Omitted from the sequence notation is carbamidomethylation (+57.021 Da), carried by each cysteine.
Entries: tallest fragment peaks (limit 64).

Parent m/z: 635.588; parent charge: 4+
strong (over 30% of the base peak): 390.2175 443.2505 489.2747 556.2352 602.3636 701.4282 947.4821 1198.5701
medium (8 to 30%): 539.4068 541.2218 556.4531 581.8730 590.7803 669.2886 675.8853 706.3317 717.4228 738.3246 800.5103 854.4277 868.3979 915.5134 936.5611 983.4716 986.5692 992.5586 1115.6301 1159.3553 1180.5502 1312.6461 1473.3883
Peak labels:
ion	m/z
y5	489.2747
y6 +L	602.3636
y7 +V	701.4282
y8 +V	800.5103
y9 +D	915.5134
y10 +A	986.5692
b4	443.2505
b9	854.4277
b10 +E	983.4716
b12 +QS	1198.5701
b12-H2O	1180.5502
Best hit: LTVEPAEGGEQSILEADVVLVSAGR, 90%
Mods: none; Chemical formula: C109H183N29O40; Matched intensity: 50%; Bonds covered: 10 of 24; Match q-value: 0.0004; Protein match: Dihydrolipoyl dehydrogenase 1, mitochondrial (LPD1, Q9M5K3); Residues: 290-314

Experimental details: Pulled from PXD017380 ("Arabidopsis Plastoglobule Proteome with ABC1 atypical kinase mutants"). The sample analysed here came from Arabidopsis thaliana. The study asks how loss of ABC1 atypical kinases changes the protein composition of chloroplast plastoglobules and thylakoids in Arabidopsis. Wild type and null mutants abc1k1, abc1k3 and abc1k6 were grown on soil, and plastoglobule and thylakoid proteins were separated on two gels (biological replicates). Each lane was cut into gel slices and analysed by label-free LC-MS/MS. The enzyme used for digestion was trypsin. The spectra were recorded on Q Exactive.